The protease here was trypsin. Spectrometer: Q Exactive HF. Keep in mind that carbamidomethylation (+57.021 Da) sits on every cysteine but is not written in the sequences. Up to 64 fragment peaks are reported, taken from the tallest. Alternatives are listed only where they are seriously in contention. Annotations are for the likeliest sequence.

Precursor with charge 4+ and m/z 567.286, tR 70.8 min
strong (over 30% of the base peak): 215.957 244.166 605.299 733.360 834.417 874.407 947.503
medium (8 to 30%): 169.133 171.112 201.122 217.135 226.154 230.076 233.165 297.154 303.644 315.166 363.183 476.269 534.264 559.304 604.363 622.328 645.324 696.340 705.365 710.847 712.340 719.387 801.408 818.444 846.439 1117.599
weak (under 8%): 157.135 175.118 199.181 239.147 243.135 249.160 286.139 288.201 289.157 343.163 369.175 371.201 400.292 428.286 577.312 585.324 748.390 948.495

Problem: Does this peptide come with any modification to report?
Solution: None.

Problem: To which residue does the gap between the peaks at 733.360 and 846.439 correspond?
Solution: The peaks are 113.079 apart, matching leucine or isoleucine (L/I) with residue mass 113.084.

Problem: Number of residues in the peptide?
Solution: Residue count: 20.

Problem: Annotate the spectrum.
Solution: 363.183 [y3 +TDK], 476.269 [y4 +I], 604.363 [y5 +K], 719.387 [y6 +D], 834.417 [y7 +D], 947.503 [y8 +I], 1117.599 [y10 +GL], 559.304 [y10(2+)], 645.324 [y12(2+) +GD], 710.847 [y13(2+) +M], 371.201 [b3 +VRD], 534.264 [b4 +Y], 605.299 [b5 +A], 733.360 [b6 +Q], 846.439 [b7 +I], 239.147 [b2-NH3], 705.365 [a6], 818.444 [a7], 171.112 [internal-GL], 230.076 [internal-GDG], 286.139 [internal-DGL]

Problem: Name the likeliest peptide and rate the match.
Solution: VRDYAQIMGDGLIDDKITDK
Chance of being right: 90%

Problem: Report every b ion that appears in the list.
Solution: b3, b4, b5, b6 and b7.

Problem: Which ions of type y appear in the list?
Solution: y3, y4, y5, y6, y7, y8, y10, y12 and y13.

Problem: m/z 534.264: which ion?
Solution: Peak at m/z 534.264, assigned b4: the first 4 residues (VRDY), charge 1+.